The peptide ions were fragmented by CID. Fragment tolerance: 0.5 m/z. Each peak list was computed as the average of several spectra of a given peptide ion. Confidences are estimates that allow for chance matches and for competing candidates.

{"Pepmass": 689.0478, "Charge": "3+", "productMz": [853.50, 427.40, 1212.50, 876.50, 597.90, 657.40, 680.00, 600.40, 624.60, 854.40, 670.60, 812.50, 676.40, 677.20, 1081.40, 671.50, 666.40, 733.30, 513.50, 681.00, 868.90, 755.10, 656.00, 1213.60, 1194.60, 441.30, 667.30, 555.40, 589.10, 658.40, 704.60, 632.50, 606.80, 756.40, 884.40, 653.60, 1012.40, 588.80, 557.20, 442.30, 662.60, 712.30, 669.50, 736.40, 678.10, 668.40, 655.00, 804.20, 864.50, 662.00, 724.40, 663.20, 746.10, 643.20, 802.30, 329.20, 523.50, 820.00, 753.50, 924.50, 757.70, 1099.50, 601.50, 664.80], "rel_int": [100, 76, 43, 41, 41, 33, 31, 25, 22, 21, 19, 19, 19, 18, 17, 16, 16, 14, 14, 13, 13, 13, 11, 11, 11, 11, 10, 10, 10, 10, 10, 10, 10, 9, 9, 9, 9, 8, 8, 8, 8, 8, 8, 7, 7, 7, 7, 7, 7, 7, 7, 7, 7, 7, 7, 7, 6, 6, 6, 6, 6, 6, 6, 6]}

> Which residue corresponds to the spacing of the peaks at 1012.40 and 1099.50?
The gap is 87.10, which matches serine (S), residue mass 87.03.

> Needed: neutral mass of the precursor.
The value is 2064.122 Da, the product of (m/z − 1.00728) and 3.

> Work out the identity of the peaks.
b4 at 329.20; y9++ at 427.40; b6 at 557.20; b13-H2O++ at 597.90; y6 at 600.40; y6 isotope at 601.50; b13++ at 606.80; y13++ at 632.50; y7 at 657.40; y15++ at 704.60; b16-H2O++ at 724.40; b16++ at 733.30; y16-H2O++ at 746.10; y16++ at 755.10; y8 at 756.40; b9 at 802.30; y17++ at 812.50; y9 at 853.50; y9 isotope at 854.40; y18++ at 868.90; b11 at 1012.40; b12 at 1099.50; b13-H2O at 1194.60; b13 at 1212.50; b13 isotope at 1213.60

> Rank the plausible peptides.
GTAVIDTGSPISIPVGPGTLGR (firm)